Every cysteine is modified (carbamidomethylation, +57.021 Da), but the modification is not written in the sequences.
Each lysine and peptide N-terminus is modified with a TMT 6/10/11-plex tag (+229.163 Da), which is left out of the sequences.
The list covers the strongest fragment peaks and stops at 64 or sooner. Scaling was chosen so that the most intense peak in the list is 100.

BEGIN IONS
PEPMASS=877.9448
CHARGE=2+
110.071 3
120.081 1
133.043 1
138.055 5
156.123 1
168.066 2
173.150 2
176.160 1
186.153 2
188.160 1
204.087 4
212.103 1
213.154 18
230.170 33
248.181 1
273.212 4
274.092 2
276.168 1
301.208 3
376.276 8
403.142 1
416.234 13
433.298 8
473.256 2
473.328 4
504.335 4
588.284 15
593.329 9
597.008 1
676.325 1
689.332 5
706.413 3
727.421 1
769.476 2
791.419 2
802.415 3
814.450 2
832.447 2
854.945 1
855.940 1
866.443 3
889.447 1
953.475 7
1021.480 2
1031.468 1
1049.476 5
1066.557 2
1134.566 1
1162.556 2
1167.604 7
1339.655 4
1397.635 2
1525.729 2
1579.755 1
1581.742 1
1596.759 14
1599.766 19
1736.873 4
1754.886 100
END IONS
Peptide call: ADGDTLSCICGK (0.99)
Calculated mass: 1753.8745 Da; Precursor mass error: +0.3 ppm; Cleavages seen: 11 of 11; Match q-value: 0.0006; Source protein: Inositol 1,4,5-trisphosphate receptor-interacting protein (ITPRIP, Q8IWB1); Protein positions: 248-259; Taxon: Homo sapiens; Observed mass: 1753.875 Da; Stretches of unproven order: none
What each peak is: {"133.043": "Imm-C(cam)", "230.170": "intact tag", "273.212": "a1", "301.208": "b1", "376.276": "y1", "416.234": "b2", "433.298": "y2", "473.256": "b3", "588.284": "b4", "593.329": "y3", "689.332": "b5", "706.413": "y4", "802.415": "b6", "866.443": "y5", "889.447": "b7", "953.475": "y6", "1021.480": "a8", "1031.468": "b8-18", "1049.476": "b8", "1066.557": "y7", "1134.566": "a9", "1162.556": "b9", "1167.604": "y8", "1339.655": "y10", "1754.886": "p"}

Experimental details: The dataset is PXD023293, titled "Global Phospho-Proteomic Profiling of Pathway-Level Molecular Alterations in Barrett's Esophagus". Source species: Homo sapiens. Proteins were subjected to digestion with trypsin. For these measurements the instrument was Q Exactive HF-X. Peaks come from MaxQuant's processed lists, in which most multiply charged fragments are given as 1+.